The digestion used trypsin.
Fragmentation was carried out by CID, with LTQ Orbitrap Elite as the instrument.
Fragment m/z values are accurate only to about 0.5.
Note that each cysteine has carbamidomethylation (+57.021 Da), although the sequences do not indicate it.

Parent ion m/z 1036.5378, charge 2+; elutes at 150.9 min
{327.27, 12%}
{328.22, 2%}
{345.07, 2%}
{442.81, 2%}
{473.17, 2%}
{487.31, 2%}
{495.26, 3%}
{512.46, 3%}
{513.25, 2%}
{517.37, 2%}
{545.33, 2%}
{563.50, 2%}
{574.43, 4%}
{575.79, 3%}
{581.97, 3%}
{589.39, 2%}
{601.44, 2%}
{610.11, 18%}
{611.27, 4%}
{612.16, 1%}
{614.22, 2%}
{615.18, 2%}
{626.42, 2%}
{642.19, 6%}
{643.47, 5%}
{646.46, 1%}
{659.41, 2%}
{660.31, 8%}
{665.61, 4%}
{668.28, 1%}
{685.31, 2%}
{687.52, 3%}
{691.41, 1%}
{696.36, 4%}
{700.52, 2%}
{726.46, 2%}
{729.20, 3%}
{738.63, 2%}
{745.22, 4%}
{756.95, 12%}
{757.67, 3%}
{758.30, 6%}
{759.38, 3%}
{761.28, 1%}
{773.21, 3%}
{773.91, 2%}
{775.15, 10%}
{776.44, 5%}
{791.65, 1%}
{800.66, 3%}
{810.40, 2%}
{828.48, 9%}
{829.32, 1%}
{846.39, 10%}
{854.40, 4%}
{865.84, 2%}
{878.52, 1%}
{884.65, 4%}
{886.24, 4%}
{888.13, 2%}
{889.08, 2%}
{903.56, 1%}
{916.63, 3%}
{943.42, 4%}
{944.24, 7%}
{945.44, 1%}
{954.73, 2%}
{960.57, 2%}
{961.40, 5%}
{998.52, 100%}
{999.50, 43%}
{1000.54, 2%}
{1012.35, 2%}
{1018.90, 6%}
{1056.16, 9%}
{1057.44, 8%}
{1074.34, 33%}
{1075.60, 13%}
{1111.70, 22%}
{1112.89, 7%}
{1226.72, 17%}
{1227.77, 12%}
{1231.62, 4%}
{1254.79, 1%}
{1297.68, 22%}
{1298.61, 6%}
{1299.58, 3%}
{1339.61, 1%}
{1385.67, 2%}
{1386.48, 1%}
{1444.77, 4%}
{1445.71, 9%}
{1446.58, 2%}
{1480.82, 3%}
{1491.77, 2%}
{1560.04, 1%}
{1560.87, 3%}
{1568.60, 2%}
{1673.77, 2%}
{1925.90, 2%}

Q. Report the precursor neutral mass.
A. M = (m/z − 1.00728) × 2 = 2071.061 Da.

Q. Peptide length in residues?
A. 20 residues.

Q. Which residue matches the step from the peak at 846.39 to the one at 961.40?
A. Measured gap 115.01 versus residue mass 115.03: a match to aspartate (D).

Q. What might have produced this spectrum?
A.
#1 EGDPNDFADIPTLLSGLVAK, very high

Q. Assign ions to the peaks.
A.
b5-H2O	495.26
y6	574.43
b6-H2O	610.11
y7	687.52
b7-NH3	758.30
b7-NH3 13C	759.38
b7	775.15
y8	800.66
y16-H2O²⁺ or b8-H2O	828.48
b8	846.39
b9-NH3	944.24
b9-NH3 13C	945.44
b9	961.40
y10	998.52
y10 13C	999.50
b10-H2O	1056.16
b10-NH3	1057.44
b10	1074.34
y11	1111.70
y11 13C	1112.89
y12	1226.72
y12 13C	1227.77
y13	1297.68
y13 13C	1298.61
y14	1444.77
b15-NH3	1568.60